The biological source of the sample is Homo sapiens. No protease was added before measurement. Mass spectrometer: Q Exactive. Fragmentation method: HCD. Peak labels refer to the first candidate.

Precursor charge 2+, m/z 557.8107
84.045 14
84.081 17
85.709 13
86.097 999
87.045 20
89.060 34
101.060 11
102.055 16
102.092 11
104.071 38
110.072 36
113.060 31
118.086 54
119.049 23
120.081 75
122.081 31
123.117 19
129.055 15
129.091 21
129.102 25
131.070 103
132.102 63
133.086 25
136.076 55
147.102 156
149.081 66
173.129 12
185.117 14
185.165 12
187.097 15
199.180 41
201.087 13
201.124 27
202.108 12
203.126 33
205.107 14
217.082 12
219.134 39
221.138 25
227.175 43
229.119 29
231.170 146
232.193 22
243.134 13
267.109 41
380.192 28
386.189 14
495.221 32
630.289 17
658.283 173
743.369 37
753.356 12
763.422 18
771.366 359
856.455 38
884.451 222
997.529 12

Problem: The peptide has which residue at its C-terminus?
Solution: V, that is, valine.

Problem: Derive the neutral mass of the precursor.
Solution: First m/z − 1.00728, then × 2: 1113.607 Da.

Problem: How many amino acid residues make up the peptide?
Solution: Residues: 9.

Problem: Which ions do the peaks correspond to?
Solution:
118.086 y1
231.170 y2
267.109 b2
380.192 b3
495.221 b4
658.283 b5
771.366 b6
386.189 b6²⁺
884.451 b7
997.529 b8
753.356 b6-H2O
630.289 a5
743.369 a6
856.455 a7
199.180 internal IL-CO
201.124 internal ID-CO
227.175 internal IL
229.119 internal ID
243.134 internal EI
84.045 immonium E-H2O
86.097 immonium L/I
102.055 immonium E
110.072 immonium H
136.076 immonium Y

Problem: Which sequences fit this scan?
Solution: HEIDYILLV, probability 99%

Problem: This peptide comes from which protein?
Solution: Isopentenyl-diphosphate Delta-isomerase 1 (IDI1, Q13907), residues 147 to 155.

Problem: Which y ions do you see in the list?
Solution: y1 and y2.

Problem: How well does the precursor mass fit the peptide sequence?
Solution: That is an error of -0.1 ppm, since the calculated m/z is 557.8108.

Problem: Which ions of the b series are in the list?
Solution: b2, b3, b4, b5, b6, b7 and b8.